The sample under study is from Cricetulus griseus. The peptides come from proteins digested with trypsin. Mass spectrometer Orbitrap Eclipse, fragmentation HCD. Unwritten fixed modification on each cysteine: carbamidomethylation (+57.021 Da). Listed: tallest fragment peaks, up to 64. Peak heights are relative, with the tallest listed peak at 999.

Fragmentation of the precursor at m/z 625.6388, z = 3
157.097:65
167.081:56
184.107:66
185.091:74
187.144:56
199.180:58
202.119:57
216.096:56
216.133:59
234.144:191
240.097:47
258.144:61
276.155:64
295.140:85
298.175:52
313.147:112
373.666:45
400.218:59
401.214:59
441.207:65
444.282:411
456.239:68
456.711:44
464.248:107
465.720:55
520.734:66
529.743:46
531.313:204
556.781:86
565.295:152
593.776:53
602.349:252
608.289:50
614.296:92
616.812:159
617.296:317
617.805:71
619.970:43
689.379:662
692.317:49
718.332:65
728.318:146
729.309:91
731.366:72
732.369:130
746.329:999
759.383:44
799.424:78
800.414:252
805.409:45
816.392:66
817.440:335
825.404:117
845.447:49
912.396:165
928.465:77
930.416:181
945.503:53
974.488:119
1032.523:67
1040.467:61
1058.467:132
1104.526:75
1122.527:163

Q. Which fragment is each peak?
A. 234.144 = y2 +SK, 444.282 = y4 +PL, 531.313 = y5 +S, 602.349 = y6 +A, 689.379 = y7 +S, 817.440 = y8 +Q, 945.503 = y9 +Q, 1032.523 = y10 +S, 565.295 = y11(2+) +P, 401.214 = b4, 617.296 = b6 +SE, 746.329 = b7 +E, 373.666 = b7(2+), 930.416 = b9 +PS, 465.720 = b9(2+), 1058.467 = b10 +Q, 529.743 = b10(2+), 593.776 = b11(2+) +Q, 216.133 = y2-H2O, 799.424 = y8-H2O, 800.414 = y8-NH3, 400.218 = y8-H2O(2+), 928.465 = y9-NH3, 464.248 = y9-H2O(2+), 556.781 = y11-NH3(2+), 728.318 = b7-H2O, 729.309 = b7-NH3, 912.396 = b9-H2O, 456.711 = b9-H2O(2+), 1040.467 = b10-H2O, 520.734 = b10-H2O(2+), 718.332 = a7, 619.970 = precursor-NH3(3+), 157.097 = PS-CO internal, 167.081 = PS-H2O internal, 185.091 = PS internal, 216.096 = SQ internal, 295.140 = PSQ-H2O internal, 298.175 = SPL internal, 313.147 = PSQ internal, 441.207 = PSQQ internal

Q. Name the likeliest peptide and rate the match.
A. KANSSEEPSQQSASPLSK
Estimated probability: 99%

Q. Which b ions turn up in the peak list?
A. b4, b6, b7, b9, b10 and b11.